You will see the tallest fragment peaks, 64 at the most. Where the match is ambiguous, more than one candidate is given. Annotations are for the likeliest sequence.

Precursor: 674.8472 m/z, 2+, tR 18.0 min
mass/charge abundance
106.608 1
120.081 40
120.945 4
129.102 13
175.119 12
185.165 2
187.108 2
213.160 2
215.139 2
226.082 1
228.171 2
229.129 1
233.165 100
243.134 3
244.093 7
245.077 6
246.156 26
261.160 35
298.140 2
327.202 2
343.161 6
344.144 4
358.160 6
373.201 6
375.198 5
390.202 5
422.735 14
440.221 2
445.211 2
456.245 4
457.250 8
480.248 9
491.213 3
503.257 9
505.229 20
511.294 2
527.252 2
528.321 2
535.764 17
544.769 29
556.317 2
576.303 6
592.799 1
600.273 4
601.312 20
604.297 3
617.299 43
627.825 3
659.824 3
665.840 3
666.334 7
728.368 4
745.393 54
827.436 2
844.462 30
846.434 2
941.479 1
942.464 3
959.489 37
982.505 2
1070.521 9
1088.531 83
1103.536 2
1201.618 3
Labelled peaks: a_2+ = 233.165 | y_9+ = 1088.531 | y_6+ = 745.393 | y_5+ = 617.299 | imm F = 120.081 | y_8+ = 959.489 | b_2+ = 261.160 | y_7+ = 844.462 | y_9++ = 544.769 | y_2+ = 246.156 | y_10++ = 601.312 | b_4+ = 505.229 | y_9-H2O++ = 535.764 | y_7++ = 422.735 | y_1+ = 175.119 | y_4+ = 503.257 | y_8++ = 480.248 | y_9-H2O+ = 1070.521 | prec-NH3++ = 666.334 | y_6++ = 373.201 | int IED = 358.160 | int ED = 245.077 | a_5+ = 576.303 | b_3+ = 390.202 | y_3+ = 375.198 | y_5-NH3+ = 600.273 | int EDV = 344.144 | y_6-NH3+ = 728.368 | int IE = 243.134 | y_8-NH3+ = 942.464 | prec-H2O++ = 665.840 | y_10+ = 1201.618 | b_5+ = 604.297 | b_9+ = 1103.536 | int VK = 228.171 | y_7-NH3+ = 827.436 | int IE-CO = 215.139 | b_7+ = 846.434 | y_10-NH3++ = 592.799 | y_8-H2O+ = 941.479 | y_2-NH3+ = 229.129
Top candidate: FIEDVKNQEAR
Certainty: firm, 99%
Not ruled out: none found
PTMs: none
Chemical formula: C58H93N17O20
Precursor mass error: +1.2 ppm
Share of listed intensity explained: 90%
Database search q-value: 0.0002
Protein: Obscurin (OBSCN, Q5VST9)
Measured neutral mass: 1347.680 Da
Order not shown by the fragments: none

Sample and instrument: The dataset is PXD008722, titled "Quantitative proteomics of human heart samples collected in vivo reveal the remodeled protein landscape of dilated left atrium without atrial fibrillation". The sample material stems from Homo sapiens. The sample: material: right atrium biopsy; clinical group: mitral valve regurgitation; fraction: 11. The proteins underwent trypsin digestion. MS2 spectra: HCD, acquired on Q Exactive.